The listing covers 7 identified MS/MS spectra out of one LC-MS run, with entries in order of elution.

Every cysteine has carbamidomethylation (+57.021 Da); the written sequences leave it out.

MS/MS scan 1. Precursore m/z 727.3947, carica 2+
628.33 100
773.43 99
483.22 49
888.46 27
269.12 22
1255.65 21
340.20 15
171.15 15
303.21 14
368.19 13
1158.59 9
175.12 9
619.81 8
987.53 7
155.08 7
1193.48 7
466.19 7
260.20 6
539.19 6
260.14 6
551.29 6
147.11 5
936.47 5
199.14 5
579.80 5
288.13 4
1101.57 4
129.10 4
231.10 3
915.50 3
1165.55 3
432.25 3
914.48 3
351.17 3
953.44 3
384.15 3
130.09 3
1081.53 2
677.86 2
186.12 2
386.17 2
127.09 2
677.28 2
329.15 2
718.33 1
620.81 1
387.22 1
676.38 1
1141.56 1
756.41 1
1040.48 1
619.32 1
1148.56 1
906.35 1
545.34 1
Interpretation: VVPGNVDPMLEKR
ID confidence: 0.99
Formula: C63H108N18O19S | Cleavages seen: 12 of 12 | Protein match: CMP-N-acetylneuraminate-beta-galactosamide-alpha-2,3-sialyltransferase 1 (ST3GAL1, Q11201) | Order not shown by the fragments: none
Labelled peaks: 127.09 PG-CO internal, 155.08 PG internal, 171.15 a2+, 175.12 y1+, 199.14 b2+, 269.12 PGN internal, 303.21 y2+, 329.15 NVD internal, 368.19 VPGN internal, 386.17 GNVD internal, 387.22 y6++, 432.25 y3+, 483.22 PGNVD internal, 545.34 y4+, 551.29 y9++, 579.80 y10++, 619.32 y11-H2O++, 619.81 y11-NH3++, 628.33 y11++, 676.38 y5+, 677.86 y12++, 756.41 y6-NH3+, 773.43 y6+, 888.46 y7+, 987.53 y8+, 1101.57 y9+, 1141.56 y10-NH3+, 1158.59 y10+, 1255.65 y11+

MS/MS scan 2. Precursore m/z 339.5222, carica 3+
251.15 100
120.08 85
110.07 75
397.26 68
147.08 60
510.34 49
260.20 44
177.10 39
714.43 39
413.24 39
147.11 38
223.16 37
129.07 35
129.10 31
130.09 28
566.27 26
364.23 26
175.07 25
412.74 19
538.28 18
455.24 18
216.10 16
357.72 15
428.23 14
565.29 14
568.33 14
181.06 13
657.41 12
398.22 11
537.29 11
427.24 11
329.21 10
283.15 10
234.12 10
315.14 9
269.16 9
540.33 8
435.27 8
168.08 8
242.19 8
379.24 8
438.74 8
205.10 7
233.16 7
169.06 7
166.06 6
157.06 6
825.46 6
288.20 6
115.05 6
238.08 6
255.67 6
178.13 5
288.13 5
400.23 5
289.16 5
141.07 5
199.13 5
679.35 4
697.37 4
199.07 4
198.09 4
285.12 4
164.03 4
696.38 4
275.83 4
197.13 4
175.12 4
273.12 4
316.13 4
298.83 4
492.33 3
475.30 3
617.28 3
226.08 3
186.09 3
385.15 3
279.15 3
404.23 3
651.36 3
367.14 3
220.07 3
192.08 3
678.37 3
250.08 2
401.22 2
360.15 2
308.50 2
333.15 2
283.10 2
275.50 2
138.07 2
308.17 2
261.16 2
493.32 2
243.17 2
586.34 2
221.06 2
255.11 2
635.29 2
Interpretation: SSQGFLHLK
ID confidence: 0.99
Formula: C46H73N13O13 | Cleavages seen: 7 of 8 | Protein match: SH2 domain-containing adapter protein D (SHD, Q96IW2) | Order not shown by the fragments: none
Labelled peaks: 110.07 imm H, 120.08 imm F, 129.10 y1-H2O+, 130.09 y1-NH3+, 147.08 a2+, 147.11 y1+, 157.06 b2-H2O+, 175.07 b2+, 177.10 GF-CO internal, 186.09 QG internal, 198.09 SQ-H2O internal, 199.13 y3++, 205.10 GF internal, 216.10 SQ internal, 223.16 LH-CO internal, 233.16 FL-CO internal, 242.19 y2-H2O+, 243.17 y2-NH3+, 251.15 LH internal, 255.11 SQG-H2O internal, 255.67 y4++, 260.20 y2+, 261.16 FL internal, 273.12 SQG internal, 285.12 b3-H2O+, 329.21 y5++, 333.15 QGF internal, 357.72 y6++, 360.15 b4+, 364.23 LHL internal, 379.24 y3-H2O+, 397.26 y3+, 398.22 FLH internal, 413.24 y7-NH3++, 455.24 GFLH internal, 492.33 y4-H2O+, 510.34 y4+, 657.41 y5+, 714.43 y6+, 825.46 y7-NH3+

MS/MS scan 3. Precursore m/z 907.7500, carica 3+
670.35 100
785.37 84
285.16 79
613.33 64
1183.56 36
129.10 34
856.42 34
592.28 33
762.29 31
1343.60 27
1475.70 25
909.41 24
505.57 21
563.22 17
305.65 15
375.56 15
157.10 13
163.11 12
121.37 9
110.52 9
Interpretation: GVQLYDTPYEEQDPETADGPPSGQK
ID confidence: 0.90
Formula: C117H173N29O46 | Cleavages seen: 7 of 24 | Protein match: SH2 domain-containing adapter protein D (SHD, Q96IW2) | Order not shown by the fragments: G1-V2, L4-D13, P14-T16, P20-K25
Labelled peaks: 129.10 a2+, 157.10 b2+, 285.16 b3+, 592.28 y12++, 613.33 y6+, 670.35 y7+, 762.29 PYEEQD internal, 785.37 y8+, 856.42 y9+, 1183.56 y12+

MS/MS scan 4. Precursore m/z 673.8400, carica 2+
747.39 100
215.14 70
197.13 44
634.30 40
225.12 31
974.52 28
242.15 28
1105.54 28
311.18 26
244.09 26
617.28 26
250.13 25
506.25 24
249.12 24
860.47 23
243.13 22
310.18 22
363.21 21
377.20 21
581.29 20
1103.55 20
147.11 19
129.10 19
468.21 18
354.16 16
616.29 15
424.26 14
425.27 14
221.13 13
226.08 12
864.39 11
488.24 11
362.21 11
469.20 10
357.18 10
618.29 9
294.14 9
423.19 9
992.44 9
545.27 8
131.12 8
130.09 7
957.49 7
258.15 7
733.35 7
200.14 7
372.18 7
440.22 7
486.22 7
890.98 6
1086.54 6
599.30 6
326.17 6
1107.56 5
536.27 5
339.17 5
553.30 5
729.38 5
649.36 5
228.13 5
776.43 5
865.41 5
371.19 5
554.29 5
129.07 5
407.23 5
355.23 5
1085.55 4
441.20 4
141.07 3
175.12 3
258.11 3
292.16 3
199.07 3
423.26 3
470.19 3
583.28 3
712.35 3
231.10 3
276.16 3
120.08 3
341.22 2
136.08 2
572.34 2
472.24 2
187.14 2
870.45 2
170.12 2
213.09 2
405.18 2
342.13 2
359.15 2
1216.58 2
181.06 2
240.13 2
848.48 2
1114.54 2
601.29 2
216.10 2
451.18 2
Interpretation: ELENIIQETEK isolated at M+1
ID confidence: 0.90
Formula: C57H96N14O23 | Cleavages seen: 9 of 10 | Protein match: Protein OS-9 (OS9, Q13438) | Order not shown by the fragments: E1-L2
Labelled peaks: 129.10 y1-H2O+, 130.09 y1-NH3+, 147.11 y1+, 200.14 NI-CO internal, 213.09 ET-H2O internal, 215.14 a2+, 216.10 EN-CO internal, 225.12 b2-H2O+, 226.08 EN-H2O internal, 228.13 NI internal, 231.10 ET internal, 242.15 IQ internal, 243.13 b2+, 244.09 EN internal, 258.11 QE internal, 258.15 y2-H2O+, 276.16 y2+, 339.17 LEN-H2O internal, 341.22 NII internal, 354.16 b3-H2O+, 355.23 IIQ internal, 357.18 LEN internal, 359.15 QET internal, 371.19 IQE internal, 372.18 b3+, 377.20 y3+, 468.21 b4-H2O+, 472.24 IQET internal, 486.22 b4+, 488.24 y4-H2O+, 506.25 y4+, 581.29 b5-H2O+, 599.30 b5+, 616.29 y5-H2O+, 617.28 y5-NH3+, 634.30 y5+, 729.38 y6-H2O+, 747.39 y6+, 860.47 y7+, 957.49 y8-NH3+, 974.52 y8+, 1085.55 y9-H2O+, 1086.54 y9-H2O+ iso1, 1103.55 y9+

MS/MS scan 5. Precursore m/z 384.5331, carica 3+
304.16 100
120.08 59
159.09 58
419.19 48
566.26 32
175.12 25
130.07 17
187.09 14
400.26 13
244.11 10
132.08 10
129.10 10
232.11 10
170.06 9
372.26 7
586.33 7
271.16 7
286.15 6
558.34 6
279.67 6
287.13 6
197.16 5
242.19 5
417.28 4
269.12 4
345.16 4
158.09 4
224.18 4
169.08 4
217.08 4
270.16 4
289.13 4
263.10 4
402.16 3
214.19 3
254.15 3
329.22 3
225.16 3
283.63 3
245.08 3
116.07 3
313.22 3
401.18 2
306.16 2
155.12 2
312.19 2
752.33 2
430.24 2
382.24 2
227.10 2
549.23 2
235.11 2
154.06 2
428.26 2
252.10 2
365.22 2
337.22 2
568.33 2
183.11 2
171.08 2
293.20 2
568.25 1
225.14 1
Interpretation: KLSAWFDER
ID confidence: 0.99
Formula: C53H78N14O15 | Cleavages seen: 7 of 8 | Protein match: CMP-N-acetylneuraminate-beta-galactosamide-alpha-2,3-sialyltransferase 1 (ST3GAL1, Q11201) | Order not shown by the fragments: K1-L2
Labelled peaks: 120.08 imm F, 158.09 y1-NH3+, 159.09 imm W, 175.12 y1+, 214.19 a2+, 217.08 DE-CO internal, 224.18 b2-H2O+, 225.16 b2-NH3+, 235.11 FD-CO internal, 242.19 b2+, 245.08 DE internal, 263.10 FD internal, 283.63 y4++, 286.15 y2-H2O+, 287.13 y2-NH3+, 304.16 y2+, 312.19 b3-NH3+, 329.22 b3+, 345.16 SAW internal, 372.26 a4+, 382.24 b4-H2O+, 400.26 b4+, 401.18 y3-H2O+, 402.16 y3-NH3+, 419.19 y3+, 549.23 y4-NH3+, 558.34 a5+, 566.26 y4+, 586.33 b5+, 752.33 y5+

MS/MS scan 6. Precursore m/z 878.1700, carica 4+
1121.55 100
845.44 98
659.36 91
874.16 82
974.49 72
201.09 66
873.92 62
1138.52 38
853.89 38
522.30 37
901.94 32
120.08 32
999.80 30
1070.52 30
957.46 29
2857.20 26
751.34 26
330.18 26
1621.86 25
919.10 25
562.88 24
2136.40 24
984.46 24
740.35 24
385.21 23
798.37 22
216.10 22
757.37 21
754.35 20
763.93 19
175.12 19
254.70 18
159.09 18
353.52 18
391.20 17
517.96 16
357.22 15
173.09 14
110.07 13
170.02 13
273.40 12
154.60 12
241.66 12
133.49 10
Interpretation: EAAELKDPTDHYHAQPLEDNLFEWHFTVR isolated at M+1
ID confidence: 0.90
Formula: C159H226N42O49 | Cleavages seen: 10 of 28 | Protein match: Ubiquitin-conjugating enzyme E2 J1 (UBE2J1, Q9Y385) | Order not shown by the fragments: E1-A2, A3-D7, P8-H13, A14-Q15, P16-L21, F26-V28
Labelled peaks: 110.07 imm H, 120.08 imm F, 159.09 imm W, 173.09 a2+, 175.12 y1+, 201.09 b2+, 330.18 y5++, 385.21 AAEL internal, 522.30 y4+, 659.36 y5+, 740.35 b7-NH3+, 754.35 b13++, 757.37 b7+, 845.44 y6+, 853.89 b15++, 901.94 y14++, 957.46 y7-NH3+, 974.49 y7+, 1121.55 y8+

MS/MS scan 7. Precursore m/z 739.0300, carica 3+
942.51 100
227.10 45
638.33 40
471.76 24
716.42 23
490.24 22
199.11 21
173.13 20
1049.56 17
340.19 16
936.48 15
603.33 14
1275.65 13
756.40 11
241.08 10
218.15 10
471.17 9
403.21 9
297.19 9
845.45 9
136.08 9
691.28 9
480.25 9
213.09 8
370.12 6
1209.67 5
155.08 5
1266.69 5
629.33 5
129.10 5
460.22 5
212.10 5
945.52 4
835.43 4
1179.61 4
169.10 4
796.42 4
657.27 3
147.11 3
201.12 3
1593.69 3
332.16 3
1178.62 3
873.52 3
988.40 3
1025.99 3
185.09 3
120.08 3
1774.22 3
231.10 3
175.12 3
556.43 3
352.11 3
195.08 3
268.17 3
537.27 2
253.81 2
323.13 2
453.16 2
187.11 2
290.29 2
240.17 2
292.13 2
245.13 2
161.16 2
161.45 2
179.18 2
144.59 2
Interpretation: EEETPAYQGPGIPELLSPMR isolated at M+1
ID confidence: 0.90
Formula: C97H152N24O33S | Cleavages seen: 10 of 19 | Protein match: Protein OS-9 (OS9, Q13438) | Order not shown by the fragments: E1-A6, Y7-Q8, P10-I12, P18-M19
Labelled peaks: 136.08 imm Y, 155.08 GP internal, 169.10 PA internal, 173.13 LS-CO internal, 175.12 y1+, 185.09 SP internal, 199.11 TP internal, 201.12 LS internal, 212.10 GPG internal, 227.10 PE internal, 231.10 a2+, 241.08 b2-H2O+, 268.17 PGI internal, 292.13 YQ internal, 332.16 PAY internal, 340.19 IPE internal, 370.12 b3-H2O+, 403.21 y3+, 460.22 PAYQ internal, 471.17 b4-H2O+, 471.76 y8++, 490.24 y4+, 603.33 y5+, 657.27 b6+, 716.42 y6+, 845.45 y7+, 942.51 y8+, 1209.67 y11+, 1266.69 y12+

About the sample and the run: Origin (species): Homo sapiens. Digestion of the proteins employed trypsin. The fragments were produced by HCD.